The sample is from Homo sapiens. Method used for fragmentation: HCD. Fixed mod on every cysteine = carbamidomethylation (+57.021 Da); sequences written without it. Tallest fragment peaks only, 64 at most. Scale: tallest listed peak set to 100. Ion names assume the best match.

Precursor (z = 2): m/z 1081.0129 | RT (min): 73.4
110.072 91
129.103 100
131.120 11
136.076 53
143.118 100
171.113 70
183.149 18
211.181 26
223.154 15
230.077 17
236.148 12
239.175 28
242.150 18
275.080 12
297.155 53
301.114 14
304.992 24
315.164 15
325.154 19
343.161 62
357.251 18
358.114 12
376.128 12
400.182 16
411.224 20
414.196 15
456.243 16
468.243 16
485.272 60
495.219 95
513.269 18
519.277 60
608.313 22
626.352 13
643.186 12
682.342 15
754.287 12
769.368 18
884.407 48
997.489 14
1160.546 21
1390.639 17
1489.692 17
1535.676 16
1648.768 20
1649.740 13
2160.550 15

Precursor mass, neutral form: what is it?
2160.011 Da, obtained as 2 × (m/z − 1.00728).

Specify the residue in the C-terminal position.
It is aspartate (D).

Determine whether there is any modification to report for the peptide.
Modifications to report: none.

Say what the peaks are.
[(519.277, "y5"), (682.342, "y6 +Y"), (769.368, "y7 +S"), (884.407, "y8 +D"), (997.489, "y9 +I"), (1160.546, "y10 +Y"), (1535.676, "y13 +CNT"), (1648.768, "y14 +L"), (171.113, "b2 +AV"), (343.161, "b4 +GD"), (400.182, "b5 +G"), (513.269, "b6 +I"), (626.352, "b7 +L"), (325.154, "b4-H2O"), (143.118, "a2"), (315.164, "a4"), (485.272, "a6"), (230.077, "int(GDG)"), (275.080, "int(CN)"), (376.128, "int(CNT)"), (136.076, "Y immonium")]

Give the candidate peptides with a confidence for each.
AVGDGILCNTYIDSYKGTVD
ID confidence: almost certain, 99%